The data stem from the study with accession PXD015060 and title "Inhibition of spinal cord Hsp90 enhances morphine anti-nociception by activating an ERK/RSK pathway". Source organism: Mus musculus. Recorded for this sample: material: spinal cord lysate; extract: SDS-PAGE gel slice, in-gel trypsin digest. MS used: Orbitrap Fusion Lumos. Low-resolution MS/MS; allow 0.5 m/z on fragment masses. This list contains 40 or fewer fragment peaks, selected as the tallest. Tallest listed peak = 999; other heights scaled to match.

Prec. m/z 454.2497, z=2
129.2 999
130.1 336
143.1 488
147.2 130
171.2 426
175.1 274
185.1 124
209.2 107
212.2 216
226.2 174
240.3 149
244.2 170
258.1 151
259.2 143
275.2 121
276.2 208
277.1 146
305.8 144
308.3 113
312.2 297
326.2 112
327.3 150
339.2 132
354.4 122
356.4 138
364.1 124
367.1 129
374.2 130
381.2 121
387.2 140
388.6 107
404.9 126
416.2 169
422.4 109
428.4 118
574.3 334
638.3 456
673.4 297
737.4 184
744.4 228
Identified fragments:
147.2,y1+
275.2,y2+
422.4,y3+
276.2,y4++
638.3,y5+
737.4,y6+
404.9,y7++
171.2,b2+
129.2,y1-H2O+
258.1,y2-NH3+
339.2,b4-H2O+
744.4,b7-NH3+
143.1,a2+
Matches:
1. VAVSEM[Oxidation]KK (very high, 99%)
Theoretical neutral mass: 906.4845 Da; Protein: Cytoplasmic aconitate hydratase (Aco1, P28271); Order not fixed by the main ion series: none